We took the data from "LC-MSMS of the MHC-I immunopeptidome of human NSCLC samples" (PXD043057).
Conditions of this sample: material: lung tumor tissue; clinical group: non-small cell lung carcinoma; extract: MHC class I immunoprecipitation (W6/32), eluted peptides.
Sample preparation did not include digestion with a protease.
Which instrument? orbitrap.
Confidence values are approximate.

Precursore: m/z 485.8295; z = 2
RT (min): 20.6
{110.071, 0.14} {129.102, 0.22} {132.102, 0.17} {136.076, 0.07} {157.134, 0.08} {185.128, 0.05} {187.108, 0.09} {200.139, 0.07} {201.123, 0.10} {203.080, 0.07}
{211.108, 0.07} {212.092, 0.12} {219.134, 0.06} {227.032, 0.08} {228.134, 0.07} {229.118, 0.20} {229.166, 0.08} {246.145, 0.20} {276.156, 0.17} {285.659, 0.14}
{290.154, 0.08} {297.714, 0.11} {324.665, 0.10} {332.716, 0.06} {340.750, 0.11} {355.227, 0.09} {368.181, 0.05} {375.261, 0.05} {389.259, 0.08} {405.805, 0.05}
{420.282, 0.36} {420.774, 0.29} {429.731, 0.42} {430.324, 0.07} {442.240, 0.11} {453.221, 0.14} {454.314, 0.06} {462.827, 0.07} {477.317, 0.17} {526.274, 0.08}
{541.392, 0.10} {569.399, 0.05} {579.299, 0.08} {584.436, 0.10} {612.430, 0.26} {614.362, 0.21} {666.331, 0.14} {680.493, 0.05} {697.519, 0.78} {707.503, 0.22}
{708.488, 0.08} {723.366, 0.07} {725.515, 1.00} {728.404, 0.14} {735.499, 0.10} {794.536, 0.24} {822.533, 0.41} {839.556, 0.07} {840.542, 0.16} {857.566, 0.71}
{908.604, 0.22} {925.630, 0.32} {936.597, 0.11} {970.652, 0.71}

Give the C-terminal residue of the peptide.
L/I = leucine or isoleucine.

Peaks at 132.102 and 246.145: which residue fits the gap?
With a residue mass of 114.043, asparagine (N) matches the gap of 114.043.

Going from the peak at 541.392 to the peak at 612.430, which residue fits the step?
Delta = 71.038; match: alanine (A) (residue mass 71.037).

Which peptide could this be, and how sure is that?
KRKKALNL (prob. 0.98)

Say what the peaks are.
132.102: y1
228.134: y2-H2O
229.118: y2-NH3
246.145: y2
297.714: b5-H2O++
420.282: b7++
477.317: precursor-NH3++
541.392: b4
584.436: a5
612.430: b5
697.519: a6
707.503: b6-H2O
708.488: b6-NH3
725.515: b6
822.533: b7-NH3
839.556: b7
970.652: precursor

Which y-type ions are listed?
y1 and y2.

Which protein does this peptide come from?
E1A-binding protein p400 (EP400, Q96L91), residues 899 to 906.